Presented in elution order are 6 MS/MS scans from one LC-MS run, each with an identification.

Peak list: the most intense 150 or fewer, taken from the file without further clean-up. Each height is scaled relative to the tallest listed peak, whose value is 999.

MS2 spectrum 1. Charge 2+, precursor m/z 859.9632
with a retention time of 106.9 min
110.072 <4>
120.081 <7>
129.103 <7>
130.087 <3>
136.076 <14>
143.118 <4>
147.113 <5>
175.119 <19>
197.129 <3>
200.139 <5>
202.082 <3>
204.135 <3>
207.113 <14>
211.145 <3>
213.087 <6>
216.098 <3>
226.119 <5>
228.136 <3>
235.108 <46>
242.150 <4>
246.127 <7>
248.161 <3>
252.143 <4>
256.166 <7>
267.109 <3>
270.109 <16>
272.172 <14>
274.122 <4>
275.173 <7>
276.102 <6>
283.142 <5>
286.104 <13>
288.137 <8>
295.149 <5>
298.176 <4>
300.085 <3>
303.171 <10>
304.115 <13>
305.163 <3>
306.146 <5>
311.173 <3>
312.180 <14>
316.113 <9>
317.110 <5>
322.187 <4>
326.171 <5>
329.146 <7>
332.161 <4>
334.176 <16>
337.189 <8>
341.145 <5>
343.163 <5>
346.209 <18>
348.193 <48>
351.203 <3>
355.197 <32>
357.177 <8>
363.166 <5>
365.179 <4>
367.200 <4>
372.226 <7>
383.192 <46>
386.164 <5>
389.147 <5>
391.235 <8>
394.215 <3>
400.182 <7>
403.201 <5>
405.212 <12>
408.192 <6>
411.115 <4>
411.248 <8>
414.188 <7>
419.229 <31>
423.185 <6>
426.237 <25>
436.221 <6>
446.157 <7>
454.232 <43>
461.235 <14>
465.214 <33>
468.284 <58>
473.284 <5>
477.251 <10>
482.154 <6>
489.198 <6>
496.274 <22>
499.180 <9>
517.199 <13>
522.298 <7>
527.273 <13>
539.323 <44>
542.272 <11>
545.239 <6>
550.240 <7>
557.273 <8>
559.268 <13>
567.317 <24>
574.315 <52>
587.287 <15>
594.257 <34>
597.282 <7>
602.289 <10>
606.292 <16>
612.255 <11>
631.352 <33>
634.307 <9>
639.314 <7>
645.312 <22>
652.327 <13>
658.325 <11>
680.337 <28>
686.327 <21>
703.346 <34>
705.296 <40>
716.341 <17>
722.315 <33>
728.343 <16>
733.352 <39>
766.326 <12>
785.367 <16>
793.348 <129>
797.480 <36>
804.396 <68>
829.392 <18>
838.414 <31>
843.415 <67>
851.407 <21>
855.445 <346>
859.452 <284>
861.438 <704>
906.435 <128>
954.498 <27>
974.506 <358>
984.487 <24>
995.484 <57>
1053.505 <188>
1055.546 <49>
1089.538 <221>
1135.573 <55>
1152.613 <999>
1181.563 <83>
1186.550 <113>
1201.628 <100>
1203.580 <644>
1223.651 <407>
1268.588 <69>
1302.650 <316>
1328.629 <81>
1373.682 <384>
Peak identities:
| m/z | ion |
|---|---|
| 175.119 | y1+ +R |
| 403.201 | y4+ +GGN |
| 645.312 | y7+ +GGQ |
| 855.445 | y9+ +PL |
| 954.498 | y10+ +V |
| 1055.546 | y11+ +T |
| 1152.613 | y12+ +P |
| 1223.651 | y13+ +A |
| 211.145 | b2+ +LP |
| 326.171 | b3+ +D |
| 383.192 | b4+ +G |
| 496.274 | b5+ +I |
| 567.317 | b6+ +A |
| 838.414 | y9-NH3+ |
| 1135.573 | y12-NH3+ |
| 365.179 | b4-H2O+ |
| 298.176 | a3+ |
| 355.197 | a4+ |
| 468.284 | a5+ |
| 539.323 | a6+ |
| 228.136 | int. LGG |
| 242.150 | int. GIA |
| 270.109 | int. PDG |
| 357.177 | int. DGIA |
| 454.232 | int. PDGIA |
Peptide: LPDGIAPTVPLGGQGGNR (0.90)
Residues whose order the peaks leave open: L1-P2, P10-L11, G12-Q14, G15-N17
Likely also present: YAIAVNDLGTEYVHR (2+, m/z 860.94): b2+ 235.108, y2+ 312.180, b3+ 348.193, y3+ 411.248, b4+ 419.229, y6+ 804.396, y8+ 974.506, y9+ 1089.538, y10+ 1203.580, y11+ 1302.650, y12+ 1373.682

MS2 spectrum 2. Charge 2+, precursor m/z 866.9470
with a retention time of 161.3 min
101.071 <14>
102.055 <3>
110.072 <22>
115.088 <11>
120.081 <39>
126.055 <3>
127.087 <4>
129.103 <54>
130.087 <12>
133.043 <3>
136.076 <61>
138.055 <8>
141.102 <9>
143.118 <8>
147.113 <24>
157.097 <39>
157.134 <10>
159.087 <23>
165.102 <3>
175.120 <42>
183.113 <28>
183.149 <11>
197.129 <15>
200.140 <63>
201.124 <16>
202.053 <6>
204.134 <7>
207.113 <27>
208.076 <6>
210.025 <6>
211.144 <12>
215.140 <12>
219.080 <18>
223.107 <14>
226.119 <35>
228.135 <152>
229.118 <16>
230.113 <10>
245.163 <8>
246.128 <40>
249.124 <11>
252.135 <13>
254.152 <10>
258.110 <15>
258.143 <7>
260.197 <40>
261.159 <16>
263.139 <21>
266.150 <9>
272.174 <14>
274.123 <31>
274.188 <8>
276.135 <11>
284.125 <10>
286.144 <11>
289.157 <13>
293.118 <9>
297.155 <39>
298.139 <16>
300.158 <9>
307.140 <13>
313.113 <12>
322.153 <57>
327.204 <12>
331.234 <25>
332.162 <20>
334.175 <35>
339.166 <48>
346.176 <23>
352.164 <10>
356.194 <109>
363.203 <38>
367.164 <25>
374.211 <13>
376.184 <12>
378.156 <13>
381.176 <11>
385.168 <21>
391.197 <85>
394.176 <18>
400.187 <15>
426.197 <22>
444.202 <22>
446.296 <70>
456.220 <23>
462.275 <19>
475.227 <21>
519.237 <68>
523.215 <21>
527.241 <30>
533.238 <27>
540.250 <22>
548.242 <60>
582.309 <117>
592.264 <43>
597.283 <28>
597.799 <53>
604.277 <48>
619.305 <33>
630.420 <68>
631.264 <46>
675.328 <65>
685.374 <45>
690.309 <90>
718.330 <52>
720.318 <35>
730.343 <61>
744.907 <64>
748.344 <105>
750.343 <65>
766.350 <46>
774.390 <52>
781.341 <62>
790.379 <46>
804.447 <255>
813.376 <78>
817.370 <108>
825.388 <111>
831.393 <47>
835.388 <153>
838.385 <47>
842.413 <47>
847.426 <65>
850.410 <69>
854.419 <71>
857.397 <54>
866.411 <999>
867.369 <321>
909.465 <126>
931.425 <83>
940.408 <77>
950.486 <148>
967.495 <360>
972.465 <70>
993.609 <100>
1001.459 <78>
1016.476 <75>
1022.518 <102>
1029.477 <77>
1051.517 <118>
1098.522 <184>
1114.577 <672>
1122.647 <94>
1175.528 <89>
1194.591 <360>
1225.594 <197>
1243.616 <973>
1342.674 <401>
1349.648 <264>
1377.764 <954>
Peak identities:
| m/z | ion |
|---|---|
| 147.113 | y1+ +K |
| 260.197 | y2+ +I |
| 446.296 | y4+ +SV |
| 804.447 | y7+ +TQE |
| 967.495 | y8+ +Y |
| 1114.577 | y9+ +F |
| 1243.616 | y10+ +E |
| 1342.674 | y11+ +V |
| 157.097 | b2+ +GV |
| 228.135 | b3+ +A |
| 391.197 | b4+ +Y |
| 619.305 | b6+ +VE |
| 130.087 | y1-NH3+ |
| 685.374 | y6-H2O+ |
| 950.486 | y8-NH3+ |
| 1225.594 | y10-H2O+ |
| 129.103 | a2+ |
| 200.140 | a3+ |
| 363.203 | a4+ |
| 334.175 | int. VAY |
| 376.184 | int. VEF |
| 101.071 | Q immonium |
| 102.055 | E immonium |
| 120.081 | F immonium |
| 136.076 | Y immonium |
Peptide: GVAYVEFYTQESVIK (0.99)
Residues whose order the peaks leave open: G1-V2, T9-E11, S12-V13
Likely also present: NLQPASEYTVSLVAIK (2+, m/z 866.98): y3+ 331.234, b3+ 356.194, y6+ 630.420, y13+ 1377.764

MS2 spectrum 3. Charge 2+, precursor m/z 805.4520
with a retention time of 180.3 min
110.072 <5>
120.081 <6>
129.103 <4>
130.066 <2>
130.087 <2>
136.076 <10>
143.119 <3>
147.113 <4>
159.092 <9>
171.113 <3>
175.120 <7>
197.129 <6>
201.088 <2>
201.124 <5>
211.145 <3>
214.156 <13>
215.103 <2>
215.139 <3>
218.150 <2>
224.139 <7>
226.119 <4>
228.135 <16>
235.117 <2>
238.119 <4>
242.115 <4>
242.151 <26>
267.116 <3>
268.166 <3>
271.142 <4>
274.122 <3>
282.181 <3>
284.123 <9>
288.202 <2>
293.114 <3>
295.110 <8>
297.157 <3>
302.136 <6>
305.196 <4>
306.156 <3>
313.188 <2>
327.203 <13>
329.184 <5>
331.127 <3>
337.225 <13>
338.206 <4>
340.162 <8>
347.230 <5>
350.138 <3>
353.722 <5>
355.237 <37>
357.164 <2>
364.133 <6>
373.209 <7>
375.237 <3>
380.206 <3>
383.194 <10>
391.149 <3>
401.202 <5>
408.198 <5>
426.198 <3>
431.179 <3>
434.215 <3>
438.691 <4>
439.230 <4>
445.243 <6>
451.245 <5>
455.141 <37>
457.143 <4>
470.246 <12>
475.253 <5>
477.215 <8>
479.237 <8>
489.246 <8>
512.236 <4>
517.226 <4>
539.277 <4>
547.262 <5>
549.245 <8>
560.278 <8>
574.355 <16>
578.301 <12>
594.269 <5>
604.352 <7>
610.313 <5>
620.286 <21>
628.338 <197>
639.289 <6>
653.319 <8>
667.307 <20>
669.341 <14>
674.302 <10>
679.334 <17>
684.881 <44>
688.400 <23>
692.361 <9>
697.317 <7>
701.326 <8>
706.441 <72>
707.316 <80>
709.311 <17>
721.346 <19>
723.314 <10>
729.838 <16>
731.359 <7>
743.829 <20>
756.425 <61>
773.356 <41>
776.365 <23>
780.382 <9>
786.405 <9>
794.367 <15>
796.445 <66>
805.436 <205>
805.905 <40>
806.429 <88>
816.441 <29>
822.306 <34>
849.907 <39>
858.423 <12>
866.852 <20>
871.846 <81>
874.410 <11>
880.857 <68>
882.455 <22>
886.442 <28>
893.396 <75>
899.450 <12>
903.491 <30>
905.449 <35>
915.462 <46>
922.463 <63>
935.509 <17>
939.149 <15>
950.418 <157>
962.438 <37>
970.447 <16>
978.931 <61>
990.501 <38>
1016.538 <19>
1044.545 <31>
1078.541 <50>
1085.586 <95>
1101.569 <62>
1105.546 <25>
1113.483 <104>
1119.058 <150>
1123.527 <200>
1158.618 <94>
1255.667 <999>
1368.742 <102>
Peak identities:
| m/z | ion |
|---|---|
| 175.120 | y1+ +R |
| 288.202 | y2+ +L |
| 375.237 | y3+ +S |
| 688.400 | y6+ +AEL |
| 1158.618 | y12+ |
| 1255.667 | y13+ +P |
| 628.338 | y13++ |
| 1368.742 | y14+ +L |
| 684.881 | y14++ |
| 242.151 | b2+ +QL |
| 355.237 | b3+ +L |
| 224.139 | b2-H2O+ |
| 337.225 | b3-H2O+ |
| 338.206 | b3-NH3+ |
| 1105.546 | b12-NH3+ |
| 214.156 | a2+ |
| 796.445 | precursor-H2O++ |
| 143.119 | int. AV-CO |
| 171.113 | int. AV |
| 201.088 | int. EA |
| 201.124 | int. LS |
| 211.145 | int. LP |
| 228.135 | int. GAV |
| 268.166 | int. LPG |
| 340.162 | int. PGGGA |
| 439.230 | int. PGGGAV |
Peptide: QLLPGGGAVEAELSLR (0.90)
Residues whose order the peaks leave open: Q1-L2, G5-E10, A11-L13
Likely also present: ETAVVAGAAAHPGAEAC(cam)NAHIQALFPALGAEAK (4+, m/z 804.16): y1+ 147.113, y2+ 218.150, b3+ 302.136, b4+ 401.202, y5+ 475.253, y8+ 756.425, y9+ 903.491

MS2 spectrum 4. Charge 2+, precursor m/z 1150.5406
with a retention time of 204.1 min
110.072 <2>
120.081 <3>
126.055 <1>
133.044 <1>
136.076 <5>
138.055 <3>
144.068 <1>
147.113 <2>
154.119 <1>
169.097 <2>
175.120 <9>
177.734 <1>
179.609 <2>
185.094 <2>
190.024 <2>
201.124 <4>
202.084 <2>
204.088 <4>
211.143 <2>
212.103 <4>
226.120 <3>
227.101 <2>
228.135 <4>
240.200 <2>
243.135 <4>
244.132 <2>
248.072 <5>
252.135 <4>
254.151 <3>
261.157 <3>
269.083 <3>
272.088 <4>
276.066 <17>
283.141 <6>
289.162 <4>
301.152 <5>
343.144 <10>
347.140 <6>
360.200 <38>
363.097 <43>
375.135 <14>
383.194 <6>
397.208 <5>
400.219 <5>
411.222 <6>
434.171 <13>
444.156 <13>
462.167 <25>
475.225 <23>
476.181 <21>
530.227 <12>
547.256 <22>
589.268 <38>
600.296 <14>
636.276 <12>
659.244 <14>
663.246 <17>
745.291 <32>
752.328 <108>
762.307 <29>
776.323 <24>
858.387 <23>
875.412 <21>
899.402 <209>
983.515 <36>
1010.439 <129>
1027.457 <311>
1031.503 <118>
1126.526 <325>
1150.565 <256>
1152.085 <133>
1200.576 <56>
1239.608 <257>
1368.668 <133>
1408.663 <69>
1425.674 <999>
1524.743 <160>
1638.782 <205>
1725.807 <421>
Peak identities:
| m/z | ion |
|---|---|
| 175.120 | y1+ +R |
| 289.162 | y2+ +N |
| 360.200 | y3+ +A |
| 475.225 | y4+ +D |
| 589.268 | y5+ +N |
| 752.328 | y6+ +Y |
| 899.402 | y7+ +F |
| 1027.457 | y8+ +Q |
| 1126.526 | y9+ +V |
| 1239.608 | y10+ +L |
| 1425.674 | y12+ +GE |
| 1524.743 | y13+ +V |
| 1638.782 | y14+ +N |
| 1725.807 | y15+ +S |
| 201.124 | b2+ +IS |
| 476.181 | b4+ +C(cam)D |
| 776.323 | b7+ +VSN |
| 1010.439 | y8-NH3+ |
| 343.144 | b3-H2O+ |
| 202.084 | int. SN |
| 228.135 | int. VQ |
| 243.135 | int. EL |
| 248.072 | int. SC(cam) |
| 276.066 | int. C(cam)D |
| 283.141 | int. VSN-H2O |
| 301.152 | int. VSN |
| 363.097 | int. SC(cam)D |
| 375.135 | int. C(cam)DV |
| 400.219 | int. VSNV |
| 462.167 | int. SC(cam)DV |
| 120.081 | F immonium |
| 133.044 | C(cam) immonium |
| 136.076 | Y immonium |
Peptide: ISC(cam)DVSNVGELVQFYNDANR (0.99)
Residues whose order the peaks leave open: I1-S2, C3-D4, G9-E10

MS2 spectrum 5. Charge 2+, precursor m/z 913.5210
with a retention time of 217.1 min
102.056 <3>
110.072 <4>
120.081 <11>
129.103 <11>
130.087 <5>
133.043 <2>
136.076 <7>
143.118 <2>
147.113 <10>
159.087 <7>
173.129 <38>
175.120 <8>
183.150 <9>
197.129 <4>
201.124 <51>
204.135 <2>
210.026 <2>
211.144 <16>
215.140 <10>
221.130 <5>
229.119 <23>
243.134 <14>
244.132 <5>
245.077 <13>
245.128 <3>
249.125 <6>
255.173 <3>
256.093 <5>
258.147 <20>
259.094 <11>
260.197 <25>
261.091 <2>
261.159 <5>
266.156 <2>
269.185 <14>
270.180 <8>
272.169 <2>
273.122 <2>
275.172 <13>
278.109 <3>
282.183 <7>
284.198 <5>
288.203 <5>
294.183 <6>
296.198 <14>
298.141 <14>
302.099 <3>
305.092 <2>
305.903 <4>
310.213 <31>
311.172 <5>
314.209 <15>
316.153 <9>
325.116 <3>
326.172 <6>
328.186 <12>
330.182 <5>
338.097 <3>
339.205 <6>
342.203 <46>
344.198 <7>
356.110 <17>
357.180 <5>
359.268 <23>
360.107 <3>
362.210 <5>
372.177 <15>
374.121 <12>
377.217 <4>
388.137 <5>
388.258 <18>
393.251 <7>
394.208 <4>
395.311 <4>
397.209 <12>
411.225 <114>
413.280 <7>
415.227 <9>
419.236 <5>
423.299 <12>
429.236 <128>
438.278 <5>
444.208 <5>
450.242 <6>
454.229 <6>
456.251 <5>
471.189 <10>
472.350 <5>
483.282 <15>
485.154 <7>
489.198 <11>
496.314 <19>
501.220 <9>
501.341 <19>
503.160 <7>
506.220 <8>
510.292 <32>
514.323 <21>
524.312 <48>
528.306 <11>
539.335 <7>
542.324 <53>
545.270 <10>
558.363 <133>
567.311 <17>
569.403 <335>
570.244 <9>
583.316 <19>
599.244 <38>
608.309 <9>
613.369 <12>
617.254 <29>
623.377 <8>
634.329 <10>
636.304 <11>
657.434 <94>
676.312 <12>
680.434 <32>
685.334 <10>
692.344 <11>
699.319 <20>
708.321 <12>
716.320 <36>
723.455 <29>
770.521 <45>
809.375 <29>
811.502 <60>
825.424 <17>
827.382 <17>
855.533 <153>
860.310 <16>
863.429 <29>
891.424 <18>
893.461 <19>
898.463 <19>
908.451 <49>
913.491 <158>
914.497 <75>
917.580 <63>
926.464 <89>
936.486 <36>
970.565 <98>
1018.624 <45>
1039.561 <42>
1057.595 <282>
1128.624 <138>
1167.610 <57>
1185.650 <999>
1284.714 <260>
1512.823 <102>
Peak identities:
| m/z | ion |
|---|---|
| 147.113 | y1+ +K |
| 260.197 | y2+ +L |
| 359.268 | y3+ +V |
| 472.350 | y4+ +L |
| 569.403 | y5+ +P |
| 855.533 | y8+ +GTQ |
| 970.565 | y9+ +D |
| 1057.595 | y10+ +S |
| 1128.624 | y11+ +A |
| 1185.650 | y12+ +G |
| 1284.714 | y13+ +V |
| 1512.823 | y15+ +DL |
| 201.124 | b2+ +SI |
| 314.209 | b3+ +I |
| 429.236 | b4+ +D |
| 542.324 | b5+ +L |
| 129.103 | y1-H2O+ |
| 130.087 | y1-NH3+ |
| 680.434 | y6-NH3+ |
| 296.198 | b3-H2O+ |
| 411.225 | b4-H2O+ |
| 524.312 | b5-H2O+ |
| 623.377 | b6-H2O+ |
| 173.129 | a2+ |
| 514.323 | a5+ |
| 183.150 | int. PL-CO |
| 211.144 | int. PL |
| 229.119 | int. ID |
| 270.180 | int. LVG |
| 310.213 | int. PLV |
| 328.186 | int. DLV |
| 339.205 | int. QPL |
| 342.203 | int. IID |
| 423.299 | int. PLVL |
Peptide: SIIDLVGASDGTQPLVLK (0.99)
Residues whose order the peaks leave open: S1-I2, G11-Q13
Likely also present: LEEEDEDEEDGESGC(cam)TFLVGLIQK (3+, m/z 914.41): b2+ 243.134, y2+ 275.172, b3+ 372.177, y3+ 388.258, b4+ 501.220, y4+ 501.341, y5+ 558.363, y6+ 657.434, y7+ 770.521, y8+ 917.580

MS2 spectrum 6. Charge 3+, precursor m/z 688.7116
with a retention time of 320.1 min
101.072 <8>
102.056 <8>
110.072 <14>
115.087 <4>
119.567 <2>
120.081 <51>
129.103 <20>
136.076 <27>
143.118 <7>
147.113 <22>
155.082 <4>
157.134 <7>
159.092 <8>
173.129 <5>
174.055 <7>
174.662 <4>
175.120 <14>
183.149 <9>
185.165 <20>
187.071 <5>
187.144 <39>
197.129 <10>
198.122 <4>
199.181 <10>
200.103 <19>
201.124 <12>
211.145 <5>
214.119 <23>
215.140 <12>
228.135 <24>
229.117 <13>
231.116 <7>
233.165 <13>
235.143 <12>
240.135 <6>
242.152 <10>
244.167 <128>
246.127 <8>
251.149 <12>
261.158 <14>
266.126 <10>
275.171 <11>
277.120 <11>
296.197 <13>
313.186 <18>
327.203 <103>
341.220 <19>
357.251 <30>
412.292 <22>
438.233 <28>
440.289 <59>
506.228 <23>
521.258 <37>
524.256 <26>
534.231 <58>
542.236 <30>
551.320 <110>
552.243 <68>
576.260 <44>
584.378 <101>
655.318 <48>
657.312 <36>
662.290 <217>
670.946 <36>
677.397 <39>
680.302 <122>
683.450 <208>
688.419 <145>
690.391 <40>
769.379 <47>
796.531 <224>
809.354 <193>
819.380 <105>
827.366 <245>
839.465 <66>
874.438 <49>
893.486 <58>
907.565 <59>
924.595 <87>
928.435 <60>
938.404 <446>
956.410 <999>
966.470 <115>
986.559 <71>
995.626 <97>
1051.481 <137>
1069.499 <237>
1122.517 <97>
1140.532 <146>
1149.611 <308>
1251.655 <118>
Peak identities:
| m/z | ion |
|---|---|
| 147.113 | y1+ +K |
| 244.167 | y2+ +P |
| 357.251 | y3+ +L |
| 584.378 | y5+ +NL |
| 683.450 | y6+ +V |
| 796.531 | y7+ +L |
| 924.595 | y8+ +Q |
| 995.626 | y9+ +A |
| 187.071 | b2+ +EG |
| 552.243 | b5+ +DLH |
| 680.302 | b6+ +Q |
| 827.366 | b7+ +F |
| 956.410 | b8+ +E |
| 1069.499 | b9+ +I |
| 1140.532 | b10+ +A |
| 129.103 | y1-H2O+ |
| 907.565 | y8-NH3+ |
| 534.231 | b5-H2O+ |
| 662.290 | b6-H2O+ |
| 809.354 | b7-H2O+ |
| 938.404 | b8-H2O+ |
| 1051.481 | b9-H2O+ |
| 1122.517 | b10-H2O+ |
| 102.056 | a1+ |
| 183.149 | int. LP-CO |
| 200.103 | int. AQ |
| 201.124 | int. DL-CO |
| 211.145 | int. LP |
| 214.119 | int. VN |
| 228.135 | int. NL |
| 229.117 | int. DL |
| 242.152 | int. QL |
| 251.149 | int. LH |
| 266.126 | int. HQ |
| 277.120 | int. FE |
| 313.186 | int. IAQ |
| 327.203 | int. LVN |
| 341.220 | int. QLV |
| 440.289 | int. LVNL |
| 542.236 | int. HQFE |
| 101.072 | Q immonium |
| 110.072 | H immonium |
| 120.081 | F immonium |
Peptide: EGDLHQFEIAQLVNLLPK (0.99)
Residues whose order the peaks leave open: E1-G2, D3-H5, N14-L15

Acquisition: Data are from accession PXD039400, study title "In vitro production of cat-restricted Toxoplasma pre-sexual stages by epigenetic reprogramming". The study covers Homo sapiens and Toxoplasma gondii RH. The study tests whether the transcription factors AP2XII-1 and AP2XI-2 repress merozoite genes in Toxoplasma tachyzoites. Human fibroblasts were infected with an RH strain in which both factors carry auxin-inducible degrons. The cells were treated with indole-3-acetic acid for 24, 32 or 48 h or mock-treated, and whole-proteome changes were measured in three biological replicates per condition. Conditions of this sample: strain: RH AP2XII-1 mAID / AP2XI-2 mAID; material: infected human foreskin fibroblast cells; genotype: AP2XII-1 and AP2XI-2 conditional double knockdown (auxin-inducible degron); treatment: indole-3-acetic acid (AP2 depletion); time: 48 h; medium: DMEM with 10% fetal bovine serum. Enzyme: trypsin. Measured on Q Exactive HF.